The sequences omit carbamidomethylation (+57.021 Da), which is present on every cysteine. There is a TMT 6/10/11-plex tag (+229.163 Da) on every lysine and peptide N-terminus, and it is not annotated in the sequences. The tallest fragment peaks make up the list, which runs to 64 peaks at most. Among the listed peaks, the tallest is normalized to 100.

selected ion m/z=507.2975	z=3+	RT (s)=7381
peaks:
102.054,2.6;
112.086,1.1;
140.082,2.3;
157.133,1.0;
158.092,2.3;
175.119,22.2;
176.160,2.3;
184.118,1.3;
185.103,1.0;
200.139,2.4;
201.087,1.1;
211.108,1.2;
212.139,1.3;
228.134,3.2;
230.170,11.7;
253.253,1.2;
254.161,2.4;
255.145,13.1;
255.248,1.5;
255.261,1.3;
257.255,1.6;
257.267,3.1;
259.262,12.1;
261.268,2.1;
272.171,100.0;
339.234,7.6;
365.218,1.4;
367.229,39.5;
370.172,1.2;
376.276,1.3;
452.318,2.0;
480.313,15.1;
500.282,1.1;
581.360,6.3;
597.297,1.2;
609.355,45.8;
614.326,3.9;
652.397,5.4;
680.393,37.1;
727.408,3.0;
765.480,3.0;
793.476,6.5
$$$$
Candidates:
* HLEALLNLDPR [firm]
Mods: only the fixed ones
Elemental formula: C65[13C]4H115N18[15N]O19
Monoisotopic mass: 1518.8721 Da
Mass error: -1.0 ppm
Matched intensity: 91%
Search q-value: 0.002
Measured neutral mass: 1518.871 Da
Residues whose order the peaks leave open: L8-D9
Interpreted peaks:
y1 175.119
y2 272.171
y4 500.282
y5 614.326
y6 727.408
b1 367.229
b1²⁺ 184.118
b2 480.313
b3 609.355
b4 680.393
b5 793.476
y1-NH3 158.092
y2-H2O 254.161
y2-NH3 255.145
y3-NH3 370.172
y5-NH3 597.297
a1 339.234
a2 452.318
a3 581.360
a4 652.397
a5 765.480
LN-CO internal 200.139
EA internal 201.087
LN internal 228.134
imm(E) 102.054
imm(R-NH3) 112.086
whole tag 230.170

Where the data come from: The material is from Mytilus galloprovincialis. Recorded for this sample: material: oocytes; multiplexed conditions: seawater control, DMSO 1.5 M, ethylene glycol 1.5 M, each cryoprotectant with flash freezing or monitored slow freezing; fraction: 5. The peptides result from digestion with trypsin. Data were collected on LTQ Orbitrap Elite.